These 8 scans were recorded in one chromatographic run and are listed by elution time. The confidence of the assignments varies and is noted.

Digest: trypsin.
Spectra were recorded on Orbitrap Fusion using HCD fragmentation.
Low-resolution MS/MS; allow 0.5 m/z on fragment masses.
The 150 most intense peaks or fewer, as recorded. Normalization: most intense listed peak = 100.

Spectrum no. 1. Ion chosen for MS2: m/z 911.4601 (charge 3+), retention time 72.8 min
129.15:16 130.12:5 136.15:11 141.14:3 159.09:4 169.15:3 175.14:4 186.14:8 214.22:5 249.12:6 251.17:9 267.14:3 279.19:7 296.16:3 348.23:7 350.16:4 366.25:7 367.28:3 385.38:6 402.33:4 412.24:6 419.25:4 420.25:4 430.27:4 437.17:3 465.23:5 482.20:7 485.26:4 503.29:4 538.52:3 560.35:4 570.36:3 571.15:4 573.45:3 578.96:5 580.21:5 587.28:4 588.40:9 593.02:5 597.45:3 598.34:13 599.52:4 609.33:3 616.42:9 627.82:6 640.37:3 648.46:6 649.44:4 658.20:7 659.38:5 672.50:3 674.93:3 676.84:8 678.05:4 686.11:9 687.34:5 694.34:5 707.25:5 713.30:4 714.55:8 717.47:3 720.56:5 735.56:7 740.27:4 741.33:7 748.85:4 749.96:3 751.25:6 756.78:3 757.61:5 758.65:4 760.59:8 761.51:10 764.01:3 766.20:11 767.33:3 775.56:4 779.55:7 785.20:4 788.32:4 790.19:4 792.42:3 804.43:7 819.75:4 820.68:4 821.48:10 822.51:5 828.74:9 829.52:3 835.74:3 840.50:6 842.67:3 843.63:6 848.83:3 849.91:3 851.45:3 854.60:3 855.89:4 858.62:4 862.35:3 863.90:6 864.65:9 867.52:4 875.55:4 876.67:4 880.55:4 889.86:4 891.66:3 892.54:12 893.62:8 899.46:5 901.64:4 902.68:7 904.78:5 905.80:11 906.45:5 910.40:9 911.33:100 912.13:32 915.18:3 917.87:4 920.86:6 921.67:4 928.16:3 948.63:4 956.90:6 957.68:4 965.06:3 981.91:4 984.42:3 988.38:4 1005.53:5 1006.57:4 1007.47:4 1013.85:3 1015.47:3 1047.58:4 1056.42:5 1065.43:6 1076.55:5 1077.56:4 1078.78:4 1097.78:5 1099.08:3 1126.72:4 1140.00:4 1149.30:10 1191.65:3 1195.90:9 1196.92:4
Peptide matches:
* NVKPVHQMLHSVGLDALATANDMNR via the M+1 peak | 0.30
* N(deam)VKPVHQMLHSVGLDALATANDMNR | 0.20
* NVKPVHQ(deam)MLHSVGLDALATANDMNR | 0.15
* something else | 0.35
Peak assignments for the first candidate: 175.14: y1, 186.14: a2, 214.22: b2, 420.25: y3, 593.02: b10^2, 686.11: b12^2, 714.55: b13^2, 821.48: y7, 822.51: y7 13C, 828.74: b15^2, 863.90: b16^2, 892.54: y8, 893.62: y8 13C, 899.46: y17^2, 920.86: b17^2, 965.06: y18^2, 1005.53: y9, 1047.58: b9, 1076.55: y10, 1077.56: y10 13C, 1097.78: y20^2, 1099.08: b21^2, 1191.65: y11, 1195.90: y22^2

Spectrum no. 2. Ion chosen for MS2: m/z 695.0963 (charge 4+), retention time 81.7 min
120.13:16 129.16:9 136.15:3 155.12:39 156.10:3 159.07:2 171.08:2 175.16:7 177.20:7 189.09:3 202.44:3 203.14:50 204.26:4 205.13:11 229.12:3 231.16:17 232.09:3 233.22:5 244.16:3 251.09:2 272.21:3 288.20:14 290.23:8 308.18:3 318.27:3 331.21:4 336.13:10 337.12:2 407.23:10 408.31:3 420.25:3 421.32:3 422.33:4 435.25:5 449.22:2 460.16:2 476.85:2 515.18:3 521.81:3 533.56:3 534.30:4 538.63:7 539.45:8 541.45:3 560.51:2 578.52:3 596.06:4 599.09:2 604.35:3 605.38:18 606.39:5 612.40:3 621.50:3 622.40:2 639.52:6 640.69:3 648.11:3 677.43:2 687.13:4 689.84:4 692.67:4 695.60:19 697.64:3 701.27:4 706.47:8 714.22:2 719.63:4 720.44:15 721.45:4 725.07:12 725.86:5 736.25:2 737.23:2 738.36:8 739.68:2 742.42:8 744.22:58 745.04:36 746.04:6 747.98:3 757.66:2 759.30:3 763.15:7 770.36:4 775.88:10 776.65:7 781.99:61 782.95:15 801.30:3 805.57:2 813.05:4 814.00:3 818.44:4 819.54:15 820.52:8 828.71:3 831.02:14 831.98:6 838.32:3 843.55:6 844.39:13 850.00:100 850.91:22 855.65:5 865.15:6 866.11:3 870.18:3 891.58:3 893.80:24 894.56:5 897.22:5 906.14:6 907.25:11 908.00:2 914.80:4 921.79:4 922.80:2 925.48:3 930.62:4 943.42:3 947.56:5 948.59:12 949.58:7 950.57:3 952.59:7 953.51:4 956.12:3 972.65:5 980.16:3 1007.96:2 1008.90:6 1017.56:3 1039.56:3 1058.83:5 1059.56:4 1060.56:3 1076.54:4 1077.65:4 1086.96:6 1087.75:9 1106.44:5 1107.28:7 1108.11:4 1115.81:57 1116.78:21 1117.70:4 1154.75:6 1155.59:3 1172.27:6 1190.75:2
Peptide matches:
* VMGFIGGTSDRPAPISDKEVDAIMN(deam)R | 0.98
Formula: C118H193N33O40S2 | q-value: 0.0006
Peak assignments: 120.13: Imm-F, 175.16: y1, 203.14: a2, 231.16: b2, 288.20: b3, 290.23: y2, 407.23: a4, 421.32: y3, 435.25: b4, 534.30: y4, 605.38: y5 or b6, 720.44: y6, 721.45: y6 13C, 725.07: y20^3 or b21^3, 744.22: y21^3, 781.99: y22^3, 819.54: y7, 820.52: y7 13C, 831.02: y23^3, 850.00: y24^3, 893.80: y25^3, 907.25: y16^2, 948.59: y8, 949.58: y8 13C, 1076.54: y9, 1115.81: y21^2

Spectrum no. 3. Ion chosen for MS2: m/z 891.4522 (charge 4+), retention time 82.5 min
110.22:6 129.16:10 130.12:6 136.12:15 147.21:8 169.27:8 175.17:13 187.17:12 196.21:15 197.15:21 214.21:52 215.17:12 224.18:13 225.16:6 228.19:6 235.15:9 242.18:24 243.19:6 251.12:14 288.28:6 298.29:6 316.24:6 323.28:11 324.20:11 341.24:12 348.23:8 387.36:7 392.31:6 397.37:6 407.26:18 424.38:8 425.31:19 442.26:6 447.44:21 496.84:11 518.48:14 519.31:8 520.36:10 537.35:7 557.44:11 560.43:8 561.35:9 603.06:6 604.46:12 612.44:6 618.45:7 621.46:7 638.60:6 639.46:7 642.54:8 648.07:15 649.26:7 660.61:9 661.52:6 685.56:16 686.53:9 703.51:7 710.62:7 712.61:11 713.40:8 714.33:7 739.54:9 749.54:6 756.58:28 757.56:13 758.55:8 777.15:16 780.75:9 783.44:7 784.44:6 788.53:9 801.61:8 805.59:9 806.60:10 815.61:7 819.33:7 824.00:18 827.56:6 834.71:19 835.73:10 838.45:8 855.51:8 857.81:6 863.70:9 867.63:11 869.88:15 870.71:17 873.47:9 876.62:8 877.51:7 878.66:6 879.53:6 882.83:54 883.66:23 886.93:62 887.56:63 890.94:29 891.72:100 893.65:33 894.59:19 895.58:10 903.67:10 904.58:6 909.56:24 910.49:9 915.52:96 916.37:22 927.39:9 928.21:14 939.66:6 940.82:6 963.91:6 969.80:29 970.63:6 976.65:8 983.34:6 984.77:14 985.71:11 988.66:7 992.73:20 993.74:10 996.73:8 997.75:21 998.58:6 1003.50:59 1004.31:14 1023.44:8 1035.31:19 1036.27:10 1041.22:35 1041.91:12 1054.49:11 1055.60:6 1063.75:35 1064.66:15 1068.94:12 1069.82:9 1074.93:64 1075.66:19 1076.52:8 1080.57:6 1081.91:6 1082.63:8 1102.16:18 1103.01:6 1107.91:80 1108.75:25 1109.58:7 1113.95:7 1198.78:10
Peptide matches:
* QIVTLTYPHIGNVGTNDADEESSQVHAQGLVIR via the M+1 peak | 0.60
* QIVTLTYPHIGNVGTN(deam)DADEESSQVHAQGLVIR | 0.15
* QIVTLTYPHIGN(deam)VGTNDADEESSQVHAQGLVIR | 0.10
* something else | 0.15
Peak assignments for the first candidate: 110.22: Imm-H, 136.12: Imm-Y, 175.17: y1, 214.21: a2, 242.18: b2, 288.28: y2, 323.28: b3-H2O, 341.24: b3, 387.36: y3, 424.38: b4-H2O, 425.31: b4-NH3, 442.26: b4, 557.44: y5, 639.46: b6-NH3, 648.07: y12^2, 685.56: y6, 686.53: y6 13C, 712.61: y13^2, 739.54: y7-NH3, 756.58: y7, 757.56: y7 13C, 777.15: y14^2, 834.71: y15^2, 876.62: y8-NH3, 882.83: y25^3, 886.93: precursor-H2O^4, 893.65: y8, 894.59: y8 13C, 915.52: y26^3, 969.80: y27^3, 984.77: y18^2, 992.73: y9, 993.74: y9 13C, 1003.50: y28^3, 1035.31: y19^2, 1041.22: y29^3, 1063.75: y20^2, 1074.93: y30^3, 1107.91: y31^3, 1198.78: y23^2

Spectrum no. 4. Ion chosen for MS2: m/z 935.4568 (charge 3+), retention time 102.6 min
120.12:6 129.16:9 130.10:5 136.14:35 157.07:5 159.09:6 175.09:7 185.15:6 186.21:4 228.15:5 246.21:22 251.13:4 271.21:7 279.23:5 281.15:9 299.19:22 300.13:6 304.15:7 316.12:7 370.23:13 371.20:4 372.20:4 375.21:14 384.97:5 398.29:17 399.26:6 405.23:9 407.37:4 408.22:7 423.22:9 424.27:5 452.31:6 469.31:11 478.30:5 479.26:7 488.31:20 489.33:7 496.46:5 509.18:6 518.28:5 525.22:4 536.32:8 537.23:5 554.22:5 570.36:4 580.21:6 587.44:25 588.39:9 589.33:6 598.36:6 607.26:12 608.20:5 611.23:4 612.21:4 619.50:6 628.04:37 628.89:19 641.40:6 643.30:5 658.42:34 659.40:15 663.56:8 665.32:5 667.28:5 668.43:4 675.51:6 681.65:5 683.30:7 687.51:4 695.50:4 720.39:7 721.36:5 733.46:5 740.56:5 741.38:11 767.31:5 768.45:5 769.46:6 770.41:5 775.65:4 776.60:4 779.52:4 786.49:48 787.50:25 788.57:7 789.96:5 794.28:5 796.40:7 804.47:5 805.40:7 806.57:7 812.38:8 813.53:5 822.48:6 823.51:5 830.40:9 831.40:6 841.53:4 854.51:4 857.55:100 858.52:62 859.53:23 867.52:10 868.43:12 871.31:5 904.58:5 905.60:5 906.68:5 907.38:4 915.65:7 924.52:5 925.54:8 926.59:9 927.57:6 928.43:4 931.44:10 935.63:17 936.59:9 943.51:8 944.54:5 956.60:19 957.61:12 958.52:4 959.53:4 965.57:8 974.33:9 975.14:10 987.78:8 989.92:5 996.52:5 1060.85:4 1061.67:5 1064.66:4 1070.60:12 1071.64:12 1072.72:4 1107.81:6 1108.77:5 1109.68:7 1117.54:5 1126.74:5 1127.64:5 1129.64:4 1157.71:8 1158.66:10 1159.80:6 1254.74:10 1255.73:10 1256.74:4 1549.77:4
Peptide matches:
* ASYTMEFLKYDEAPSNVAQAVIEAR via the M+1 peak | 0.55
* ASYTMEFLKYDEAPSN(deam)VAQAVIEAR | 0.15
* something else | 0.30
Deamidation and a 13C precursor both add about 1 Da.
Peak assignments for the first candidate: 120.12: Imm-F, 136.14: Imm-Y, 159.09: b2, 175.09: y1, 228.15: y2-H2O, 246.21: y2, 304.15: b3-H2O, 375.21: y3, 405.23: b4-H2O, 423.22: b4, 488.31: y4, 489.33: y4 13C, 554.22: b5, 587.44: y5, 588.39: y5 13C, 628.04: y12^2, 641.40: y6-NH3, 658.42: y6, 659.40: y6 13C, 665.32: b6-H2O, 683.30: b6, 768.45: y7-H2O, 769.46: y7-NH3, 786.49: y7, 787.50: y7 13C, 812.38: b7-H2O, 813.53: b7-H2O 13C, 830.40: b7, 831.40: b7 13C, 857.55: y8, 858.52: y8 13C, 924.52: b16^2, 925.54: b8-H2O, 931.44: y17^2, 943.51: b8, 944.54: b8 13C, 956.60: y9, 957.61: y9 13C, 974.33: b17^2, 1070.60: y10, 1157.71: y11, 1158.66: b21^2, 1254.74: y12, 1255.73: y12 13C, 1549.77: b13

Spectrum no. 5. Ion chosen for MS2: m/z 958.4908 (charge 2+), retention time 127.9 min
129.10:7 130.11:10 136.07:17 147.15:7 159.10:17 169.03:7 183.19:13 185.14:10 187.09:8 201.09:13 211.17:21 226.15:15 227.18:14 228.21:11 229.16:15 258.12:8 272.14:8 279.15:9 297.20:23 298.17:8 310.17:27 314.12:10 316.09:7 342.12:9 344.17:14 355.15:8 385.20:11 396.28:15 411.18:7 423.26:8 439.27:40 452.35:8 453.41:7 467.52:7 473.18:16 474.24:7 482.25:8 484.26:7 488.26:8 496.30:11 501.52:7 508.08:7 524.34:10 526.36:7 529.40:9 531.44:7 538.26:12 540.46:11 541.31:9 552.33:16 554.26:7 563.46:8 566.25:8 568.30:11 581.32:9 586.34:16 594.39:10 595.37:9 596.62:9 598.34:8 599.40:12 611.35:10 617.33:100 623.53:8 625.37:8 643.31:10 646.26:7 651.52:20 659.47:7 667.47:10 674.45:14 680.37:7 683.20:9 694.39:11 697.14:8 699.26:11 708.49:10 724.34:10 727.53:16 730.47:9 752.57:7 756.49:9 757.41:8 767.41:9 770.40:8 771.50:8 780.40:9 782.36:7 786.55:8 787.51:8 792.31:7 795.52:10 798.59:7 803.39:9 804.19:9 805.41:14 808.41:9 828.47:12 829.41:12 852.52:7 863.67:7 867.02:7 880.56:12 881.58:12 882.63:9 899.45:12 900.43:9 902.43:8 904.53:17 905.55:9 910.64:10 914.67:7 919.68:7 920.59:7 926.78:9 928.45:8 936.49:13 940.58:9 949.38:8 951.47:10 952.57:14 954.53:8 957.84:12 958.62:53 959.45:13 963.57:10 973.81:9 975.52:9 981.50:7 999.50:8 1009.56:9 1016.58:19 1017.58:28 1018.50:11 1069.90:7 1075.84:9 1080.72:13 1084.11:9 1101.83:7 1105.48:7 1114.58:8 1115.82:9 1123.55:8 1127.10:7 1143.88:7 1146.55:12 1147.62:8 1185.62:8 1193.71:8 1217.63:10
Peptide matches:
* N(deam)DIEILAELTEGGSAVQR | 0.90
Formula: C80H134N22O32 | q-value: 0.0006
Peak assignments: 316.09: a3, 344.17: b3, 473.18: b4, 568.30: b5-H2O, 586.34: b5, 599.40: y6-H2O, 617.33: y6, 674.45: y7, 770.40: b7, 803.39: y8, 899.45: b8, 900.43: b8 13C, 904.53: y9, 905.55: y9 13C, 999.50: y10-H2O, 1017.58: y10, 1018.50: y10 13C, 1146.55: y11, 1147.62: y11 13C, 1217.63: y12

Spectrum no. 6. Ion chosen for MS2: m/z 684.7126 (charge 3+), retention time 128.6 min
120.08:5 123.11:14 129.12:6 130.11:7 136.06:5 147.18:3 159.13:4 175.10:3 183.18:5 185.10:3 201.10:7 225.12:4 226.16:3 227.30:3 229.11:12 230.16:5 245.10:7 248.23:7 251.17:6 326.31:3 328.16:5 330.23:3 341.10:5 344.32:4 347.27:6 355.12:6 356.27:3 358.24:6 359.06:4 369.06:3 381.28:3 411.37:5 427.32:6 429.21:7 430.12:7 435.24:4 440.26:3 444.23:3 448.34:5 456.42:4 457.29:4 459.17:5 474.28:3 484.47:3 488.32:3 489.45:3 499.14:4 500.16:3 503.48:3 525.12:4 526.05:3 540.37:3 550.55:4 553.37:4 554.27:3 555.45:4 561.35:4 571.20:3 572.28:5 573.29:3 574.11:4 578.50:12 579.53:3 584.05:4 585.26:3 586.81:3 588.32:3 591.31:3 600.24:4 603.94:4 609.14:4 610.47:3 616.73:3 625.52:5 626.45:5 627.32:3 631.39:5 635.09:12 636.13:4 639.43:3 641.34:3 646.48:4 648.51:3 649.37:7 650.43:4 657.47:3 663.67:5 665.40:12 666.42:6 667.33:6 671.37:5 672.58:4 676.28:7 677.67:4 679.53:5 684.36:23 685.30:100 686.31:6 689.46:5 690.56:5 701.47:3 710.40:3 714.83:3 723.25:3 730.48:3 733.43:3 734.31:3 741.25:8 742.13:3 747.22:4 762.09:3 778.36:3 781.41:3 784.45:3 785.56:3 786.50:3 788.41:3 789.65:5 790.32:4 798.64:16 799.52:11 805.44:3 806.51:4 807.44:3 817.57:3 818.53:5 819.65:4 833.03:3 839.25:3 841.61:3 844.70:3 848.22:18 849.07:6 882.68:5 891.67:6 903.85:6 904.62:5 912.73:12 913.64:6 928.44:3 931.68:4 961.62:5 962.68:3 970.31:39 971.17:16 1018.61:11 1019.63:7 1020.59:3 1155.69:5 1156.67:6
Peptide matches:
* LN(deam)EVDLVLHSLEQITVTK | 0.98
Formula: C91H154N22O31 | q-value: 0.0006
Peak assignments: 147.18: y1, 201.10: a2, 229.11: b2, 248.23: y2, 347.27: y3, 358.24: b3, 448.34: y4, 457.29: b4, 572.28: b5, 578.50: y10^2, 635.09: y11^2, 667.33: b6-H2O, 689.46: y6, 741.25: y13^2, 784.45: b7, 798.64: y14^2, 818.53: y7, 848.22: y15^2, 912.73: y16^2, 931.68: y8, 970.31: y17^2, 1018.61: y9, 1019.63: y9 13C, 1155.69: y10

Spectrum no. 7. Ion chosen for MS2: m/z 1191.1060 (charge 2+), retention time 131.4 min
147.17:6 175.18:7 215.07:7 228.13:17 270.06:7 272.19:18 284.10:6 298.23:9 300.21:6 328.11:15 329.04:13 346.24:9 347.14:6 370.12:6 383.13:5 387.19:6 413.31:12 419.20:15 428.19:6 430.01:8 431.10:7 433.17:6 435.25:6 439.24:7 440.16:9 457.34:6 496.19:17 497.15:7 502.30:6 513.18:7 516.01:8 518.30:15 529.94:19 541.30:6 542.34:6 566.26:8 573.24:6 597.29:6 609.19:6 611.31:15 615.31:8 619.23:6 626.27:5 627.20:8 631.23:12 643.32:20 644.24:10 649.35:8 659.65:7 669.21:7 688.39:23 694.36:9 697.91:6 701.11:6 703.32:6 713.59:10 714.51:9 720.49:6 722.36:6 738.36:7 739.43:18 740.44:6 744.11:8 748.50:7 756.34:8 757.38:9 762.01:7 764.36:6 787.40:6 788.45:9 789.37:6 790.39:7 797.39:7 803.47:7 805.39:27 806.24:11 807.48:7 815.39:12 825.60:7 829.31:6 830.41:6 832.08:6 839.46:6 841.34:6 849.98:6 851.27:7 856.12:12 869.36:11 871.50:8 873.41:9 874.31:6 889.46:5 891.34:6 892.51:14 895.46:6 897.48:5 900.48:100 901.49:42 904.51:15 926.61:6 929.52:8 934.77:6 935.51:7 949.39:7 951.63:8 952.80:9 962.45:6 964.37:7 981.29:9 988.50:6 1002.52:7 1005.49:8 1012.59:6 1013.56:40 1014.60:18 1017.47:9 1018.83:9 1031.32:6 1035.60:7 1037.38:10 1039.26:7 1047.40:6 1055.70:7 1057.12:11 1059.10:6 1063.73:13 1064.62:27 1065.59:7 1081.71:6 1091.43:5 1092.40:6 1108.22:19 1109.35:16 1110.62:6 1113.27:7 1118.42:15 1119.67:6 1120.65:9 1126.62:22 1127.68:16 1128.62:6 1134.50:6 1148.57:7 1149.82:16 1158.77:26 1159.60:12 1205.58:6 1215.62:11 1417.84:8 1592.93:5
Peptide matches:
* LTMSTDN(deam)SIYQLLPDAVVFPR | 0.95
Formula: C107H169N25O34S | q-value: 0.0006
Peak assignments: 175.18: y1, 215.07: b2, 272.19: y2, 328.11: b3-H2O, 346.24: b3, 419.20: y3, 433.17: b4, 518.30: y4, 631.23: b6-H2O, 649.35: b6, 688.39: y6, 764.36: b7, 803.47: y7, 851.27: b8, 900.48: y8, 901.49: y8 13C, 964.37: b9, 1013.56: y9, 1014.60: y9 13C, 1126.62: y10, 1127.68: y10 13C, 1417.84: y12

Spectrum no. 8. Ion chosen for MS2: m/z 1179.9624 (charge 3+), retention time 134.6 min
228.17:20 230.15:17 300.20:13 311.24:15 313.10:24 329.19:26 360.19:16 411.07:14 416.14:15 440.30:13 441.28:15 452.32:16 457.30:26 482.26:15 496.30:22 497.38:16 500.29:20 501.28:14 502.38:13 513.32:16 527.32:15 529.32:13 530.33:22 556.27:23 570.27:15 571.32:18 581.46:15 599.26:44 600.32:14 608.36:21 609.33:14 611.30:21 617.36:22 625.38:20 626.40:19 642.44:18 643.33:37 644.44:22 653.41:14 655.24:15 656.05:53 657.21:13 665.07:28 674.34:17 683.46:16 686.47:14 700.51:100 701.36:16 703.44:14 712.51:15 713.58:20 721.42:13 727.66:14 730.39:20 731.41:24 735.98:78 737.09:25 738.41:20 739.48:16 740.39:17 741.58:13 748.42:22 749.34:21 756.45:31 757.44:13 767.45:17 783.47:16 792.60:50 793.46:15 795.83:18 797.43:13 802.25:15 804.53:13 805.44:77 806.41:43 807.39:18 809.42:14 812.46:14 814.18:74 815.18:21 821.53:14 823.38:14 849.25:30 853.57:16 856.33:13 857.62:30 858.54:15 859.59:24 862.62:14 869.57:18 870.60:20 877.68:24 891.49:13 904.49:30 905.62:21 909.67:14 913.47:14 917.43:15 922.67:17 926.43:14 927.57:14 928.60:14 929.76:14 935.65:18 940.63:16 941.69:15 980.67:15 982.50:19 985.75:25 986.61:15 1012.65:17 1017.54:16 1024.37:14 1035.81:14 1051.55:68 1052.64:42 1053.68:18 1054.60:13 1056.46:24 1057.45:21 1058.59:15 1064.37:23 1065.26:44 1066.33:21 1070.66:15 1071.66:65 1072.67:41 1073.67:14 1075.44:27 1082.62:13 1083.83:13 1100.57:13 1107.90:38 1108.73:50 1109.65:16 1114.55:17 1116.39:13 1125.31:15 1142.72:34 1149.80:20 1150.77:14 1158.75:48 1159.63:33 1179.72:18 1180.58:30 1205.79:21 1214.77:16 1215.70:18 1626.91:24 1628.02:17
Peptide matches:
* LGTEVVSDQQGTIAALLGASPGASTAAPIMLN(deam)LLEK | 0.55
* something else | 0.45
Peak assignments: 482.26: b5-H2O, 500.29: b5, 599.26: b6, 600.32: b6 13C, 617.36: y5, 686.47: b7, 700.51: b14^2, 730.39: y6, 792.60: b16^2, 814.18: y16^2, 857.62: y17^2, 877.68: b18^2, 1071.66: y9, 1072.67: y9 13C, 1114.55: b11, 1142.72: y10, 1215.70: b12, 1626.91: y16, 1628.02: y16 13C